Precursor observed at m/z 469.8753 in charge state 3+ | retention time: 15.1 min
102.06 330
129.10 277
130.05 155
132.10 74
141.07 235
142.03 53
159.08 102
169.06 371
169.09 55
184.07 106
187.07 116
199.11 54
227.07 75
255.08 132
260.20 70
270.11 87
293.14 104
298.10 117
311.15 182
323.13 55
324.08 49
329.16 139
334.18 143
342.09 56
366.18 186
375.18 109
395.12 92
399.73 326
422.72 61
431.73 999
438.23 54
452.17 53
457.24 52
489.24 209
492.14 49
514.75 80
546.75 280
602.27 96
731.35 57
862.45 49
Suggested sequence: EGEDDPDRSM(+15.99)KL (99%)
Mods: oxidation on M10; Chemical formula: C55H90N16O25S; Monoisotopic mass: 1406.5984 Da; Mass error: +4.0 ppm; Share of listed intensity explained: 58%; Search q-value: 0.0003
Peaks accounted for:
102.06 330 a1
129.10 277 unassigned
130.05 155 unassigned
132.10 74 y1
141.07 235 unassigned
142.03 53 unassigned
159.08 102 a2
169.06 371 b2-H2O
169.09 55 unassigned
184.07 106 unassigned
187.07 116 b2
199.11 54 unassigned
227.07 75 unassigned
255.08 132 unassigned
260.20 70 y2
270.11 87 unassigned
293.14 104 unassigned
298.10 117 b3-H2O
311.15 182 unassigned
323.13 55 unassigned
324.08 49 unassigned
329.16 139 unassigned
334.18 143 unassigned
342.09 56 unassigned
366.18 186 unassigned
375.18 109 unassigned
395.12 92 unassigned
399.73 326 y7-CH4SO²⁺
422.72 61 y7-H2O²⁺
431.73 999 y7²⁺
438.23 54 unassigned
452.17 53 unassigned
457.24 52 y8-CH4SO²⁺
489.24 209 y8²⁺
492.14 49 unassigned
514.75 80 y9-CH4SO²⁺
546.75 280 y9²⁺
602.27 96 y10-H2O²⁺
731.35 57 PDRSM(+15.99)K internal
862.45 49 y7

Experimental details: The specimen is from Mus musculus. No enzymatic digestion preceded the measurement of these peptides. Fragment ions were generated by HCD.